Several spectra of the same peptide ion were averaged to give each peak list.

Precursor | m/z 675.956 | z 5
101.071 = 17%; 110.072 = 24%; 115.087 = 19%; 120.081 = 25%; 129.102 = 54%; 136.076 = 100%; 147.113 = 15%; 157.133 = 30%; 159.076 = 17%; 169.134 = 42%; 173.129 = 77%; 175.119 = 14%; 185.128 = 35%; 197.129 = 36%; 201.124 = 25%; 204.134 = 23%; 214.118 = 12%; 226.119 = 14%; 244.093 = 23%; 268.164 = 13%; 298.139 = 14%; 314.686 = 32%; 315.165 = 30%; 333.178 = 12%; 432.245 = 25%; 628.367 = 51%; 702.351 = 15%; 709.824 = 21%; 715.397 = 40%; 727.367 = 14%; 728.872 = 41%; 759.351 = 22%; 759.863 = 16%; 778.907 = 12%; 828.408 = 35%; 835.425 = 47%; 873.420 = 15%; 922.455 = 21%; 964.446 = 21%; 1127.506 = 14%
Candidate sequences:
- TVNFHTEEVM(ox)LDKITGKTPVAAYVSPVVEGK (prob. 90%)
Calculated mass: 3374.7432 Da; Order not fixed by the main ion series: T1-V2, F4-V24, P26-V27
Peak annotations:
y1	147.113
y2	204.134
y3	333.178
y4	432.245
y6	628.367
y6^2+	314.686
y7	715.397
b2	201.124
b3	315.165
y1-18	129.102
b3-17	298.139
b14-18^2+	828.408
a2	173.129
int. TG	159.076
int. PV-28	169.134
int. PV	197.129
int. VN	214.118
int. PVA	268.164
imm(H)	110.072
imm(F)	120.081
imm(Y)	136.076

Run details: In terms of species, the sample is from Escherichia coli. Fragmentation = HCD.